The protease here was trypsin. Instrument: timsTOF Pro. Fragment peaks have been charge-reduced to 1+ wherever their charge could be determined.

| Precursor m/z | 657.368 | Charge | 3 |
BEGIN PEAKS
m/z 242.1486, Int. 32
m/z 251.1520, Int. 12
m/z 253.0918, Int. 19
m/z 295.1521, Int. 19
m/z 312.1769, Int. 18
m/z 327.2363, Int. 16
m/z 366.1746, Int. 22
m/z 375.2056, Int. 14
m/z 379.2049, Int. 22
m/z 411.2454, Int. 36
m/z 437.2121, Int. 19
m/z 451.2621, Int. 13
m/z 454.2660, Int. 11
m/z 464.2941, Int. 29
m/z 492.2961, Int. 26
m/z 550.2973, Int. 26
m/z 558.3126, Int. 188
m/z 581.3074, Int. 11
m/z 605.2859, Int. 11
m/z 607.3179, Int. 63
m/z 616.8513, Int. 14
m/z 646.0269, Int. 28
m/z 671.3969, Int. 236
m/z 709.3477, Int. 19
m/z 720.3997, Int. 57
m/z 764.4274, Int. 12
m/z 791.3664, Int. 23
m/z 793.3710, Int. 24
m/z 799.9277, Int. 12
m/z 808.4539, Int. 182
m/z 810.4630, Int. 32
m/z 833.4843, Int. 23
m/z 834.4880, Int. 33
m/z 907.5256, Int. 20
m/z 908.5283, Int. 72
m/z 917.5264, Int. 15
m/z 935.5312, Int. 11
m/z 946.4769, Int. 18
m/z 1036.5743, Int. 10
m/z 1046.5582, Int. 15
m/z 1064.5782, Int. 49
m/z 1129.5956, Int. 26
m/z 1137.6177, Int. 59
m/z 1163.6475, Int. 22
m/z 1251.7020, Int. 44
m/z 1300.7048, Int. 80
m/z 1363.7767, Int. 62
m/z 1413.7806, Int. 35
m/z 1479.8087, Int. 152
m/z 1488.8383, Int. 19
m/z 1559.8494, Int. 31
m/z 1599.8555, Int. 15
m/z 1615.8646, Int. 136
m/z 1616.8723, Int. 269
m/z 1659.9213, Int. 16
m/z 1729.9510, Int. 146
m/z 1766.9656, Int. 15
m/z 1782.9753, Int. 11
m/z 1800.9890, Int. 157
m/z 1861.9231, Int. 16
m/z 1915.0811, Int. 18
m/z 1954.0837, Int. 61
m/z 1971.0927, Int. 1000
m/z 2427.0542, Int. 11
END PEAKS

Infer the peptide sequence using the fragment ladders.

The precursor m/z of 657.368 at charge 3+ translates to a neutral mass of 1969.082 Da.

The y ladder begins at 19.018 (water plus a proton) and is read from the C-terminus:
y2 312.1769: +293.1591 = a gap (could be H + R, in either order)
y3 411.2454: +99.0685 = V
y4 558.3126: +147.0672 = F
y5 671.3969: +113.0843 = L/I
y6 808.4539: +137.0570 = H
y7 907.5256: +99.0717 = V
y8 1036.5743: +129.0487 = E
y9 1137.6177: +101.0434 = T
y11 1363.7767: +226.1590 = tentatively L/I + L/I
y13 1615.8646: +252.0879 = a gap (could be D + H, in either order)
MH+ - last y ion: 354.22 = a stretch that the mass alone does not identify

b-ion series, N-terminus onward, starting at 1.007 (a proton):
b 242.1486: +241.1413 = a gap (could be L/I + Q, in either order)
b 492.2961: +250.1475 = a gap (could be H + L/I, in either order)
b 607.3179: +115.0218 = D
b 720.3997: +113.0818 = L/I
b 833.4843: +113.0846 = L/I
b 1559.8494: +726.3651 = a stretch that the mass alone does not identify
Beyond the last b ion, up to the whole peptide (MH+, less water): 392.23 = a stretch that the mass alone does not identify

The complement of y 1615.8646 lies 113.08 from b 242.1486: L/I
The complement of y 1615.8646 lies 137.06 from b 492.2961: H

Putting the steps together: [gap 241.1413]LHDLLTEVHLFV[gap 293.1591]. This is not a full sequence. Leu and Ile weigh the same, so both are written L.

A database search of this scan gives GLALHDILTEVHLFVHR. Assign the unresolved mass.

GLA accounts for the 241.1413 gap (calc. 241.143).
HR accounts for the 293.1591 gap (calc. 293.160).
The peptide's calculated mass is 1969.090 Da.

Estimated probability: 99%
Marked peaks:
312.18 y2
411.25 y3
558.31 y4
671.40 y5
808.45 y6
907.53 y7
454.27 y7 2+
1036.57 y8
1137.62 y9
1363.78 y11
1615.86 y13
242.15 b3
492.30 b5
607.32 b6
720.40 b7
833.48 b8
1559.85 b14
295.15 y2-NH3
616.85 y10-H2O 2+
799.93 y13-NH3 2+
1782.98 y15-NH3
464.29 a5
366.17 int(LHD)
437.21 int(ALHD)